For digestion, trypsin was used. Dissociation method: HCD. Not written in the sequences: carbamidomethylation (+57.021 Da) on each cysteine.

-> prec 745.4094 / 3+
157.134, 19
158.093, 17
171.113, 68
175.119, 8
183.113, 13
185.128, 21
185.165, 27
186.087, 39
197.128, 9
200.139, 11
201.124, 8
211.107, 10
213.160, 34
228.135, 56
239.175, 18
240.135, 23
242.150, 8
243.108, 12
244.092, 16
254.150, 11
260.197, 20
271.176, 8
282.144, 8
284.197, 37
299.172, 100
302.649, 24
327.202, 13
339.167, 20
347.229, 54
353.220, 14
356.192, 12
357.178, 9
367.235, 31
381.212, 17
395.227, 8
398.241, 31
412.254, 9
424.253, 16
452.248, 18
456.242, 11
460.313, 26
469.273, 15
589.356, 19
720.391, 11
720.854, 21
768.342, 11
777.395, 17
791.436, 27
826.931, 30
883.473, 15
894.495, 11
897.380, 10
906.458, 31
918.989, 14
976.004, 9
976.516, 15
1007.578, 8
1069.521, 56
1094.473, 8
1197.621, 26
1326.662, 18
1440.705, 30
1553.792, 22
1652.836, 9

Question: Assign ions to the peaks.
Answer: 299.172 [internal-LNA], 171.113 [b2], 228.135 [internal-LN], 1069.521 [y9], 347.229 [y3], 186.087 [internal-NA], 284.197 [b3], 213.160 [internal-IV], 906.458 [y8], 398.241 [b4], 826.931 [y14^2], 1440.705 [y12], 185.165 [internal-IV-28], 791.436 [y7], 460.313 [y4], 1197.621 [y10], 1553.792 [y13], 185.128 [internal-AI], 720.854 [y12^2], 260.197 [y2], 339.167 [internal-INE-18], 157.134 [internal-AI-28], 589.356 [y5], 452.248 [b5-17], 1326.662 [y11], 158.093 [internal-NA-28], 381.212 [b4-17], 777.395 [y13^2], 244.092 [internal-NE], 469.273 [b5], 883.473 [y15^2], 918.989 [y16^2], 183.113 [internal-IS-18], 327.202 [internal-VIN], 456.242 [internal-VINE], 720.391 [y6], 200.139 [internal-LN-28], 1652.836 [y14], 412.254 [internal-LLNA], 357.178 [internal-INE], 976.004 [y17^2], 201.124 [internal-IS]

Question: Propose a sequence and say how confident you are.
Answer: GLLNAIVINEKYDAMEISLK - 0.99

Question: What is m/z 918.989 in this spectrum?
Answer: At m/z 918.989: y16^2, corresponding to the last 16 residues (AIVINEKYDAMEISLK), charge 2+.